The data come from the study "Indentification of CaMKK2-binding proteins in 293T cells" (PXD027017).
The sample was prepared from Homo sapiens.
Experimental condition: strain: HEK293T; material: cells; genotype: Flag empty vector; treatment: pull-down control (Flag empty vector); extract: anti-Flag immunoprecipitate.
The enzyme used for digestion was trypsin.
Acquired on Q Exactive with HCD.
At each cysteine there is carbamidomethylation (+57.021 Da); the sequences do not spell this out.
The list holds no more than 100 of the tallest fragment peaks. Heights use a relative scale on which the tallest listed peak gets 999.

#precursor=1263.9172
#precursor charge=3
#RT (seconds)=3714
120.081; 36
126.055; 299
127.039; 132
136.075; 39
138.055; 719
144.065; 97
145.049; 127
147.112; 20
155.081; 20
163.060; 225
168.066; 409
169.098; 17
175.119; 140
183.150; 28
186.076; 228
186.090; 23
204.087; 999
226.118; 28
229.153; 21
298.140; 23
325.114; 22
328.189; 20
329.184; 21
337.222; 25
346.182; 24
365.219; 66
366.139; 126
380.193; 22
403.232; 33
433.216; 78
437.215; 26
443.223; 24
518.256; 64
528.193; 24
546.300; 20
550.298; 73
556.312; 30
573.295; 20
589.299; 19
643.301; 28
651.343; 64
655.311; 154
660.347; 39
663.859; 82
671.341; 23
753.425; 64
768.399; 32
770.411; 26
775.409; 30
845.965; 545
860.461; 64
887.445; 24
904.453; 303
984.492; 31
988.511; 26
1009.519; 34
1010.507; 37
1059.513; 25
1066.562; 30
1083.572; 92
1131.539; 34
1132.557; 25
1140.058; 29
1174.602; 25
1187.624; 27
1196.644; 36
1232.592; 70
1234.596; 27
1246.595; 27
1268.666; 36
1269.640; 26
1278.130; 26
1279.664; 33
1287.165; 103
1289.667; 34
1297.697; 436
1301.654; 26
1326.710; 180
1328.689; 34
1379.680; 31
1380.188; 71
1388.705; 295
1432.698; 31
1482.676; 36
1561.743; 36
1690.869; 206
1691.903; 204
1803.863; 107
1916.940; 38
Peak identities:
m/z 175.119: y1+
m/z 403.232: y3+
m/z 518.256: y4+
m/z 655.311: y5+
m/z 768.399: y6+
m/z 1131.539: y9+
m/z 1232.592: y10+
m/z 1432.698: y12+
m/z 1561.743: y13+
m/z 1803.863: y15+
m/z 1916.940: y16+
m/z 1009.519: y17++
m/z 329.184: b3+
m/z 443.223: b4+
m/z 556.312: b5+
m/z 753.425: b7-NH3+
m/z 138.055: oxonium HexNAc fragment
m/z 144.065: oxonium HexNAc fragment
m/z 168.066: oxonium HexNAc-2H2O
m/z 186.076: oxonium HexNAc-H2O
m/z 204.087: oxonium HexNAc
m/z 366.139: oxonium HexHexNAc
m/z 528.193: oxonium Hex2HexNAc
m/z 1287.165: Y0++
m/z 1388.705: Y1++
m/z 120.081: Imm-F
Candidates:
1) VTQN[Glycan:HexNAc2Hex5]LTLIEESLTSEFIHDIDR - highly likely
Modified residues: an N-glycan of composition HexNAc2Hex5 on N4; Chemical formula: C158H257N31O75; Theoretical neutral mass: 3788.7249 Da; Error: +1.3 ppm; Neutral mass: 3788.730 Da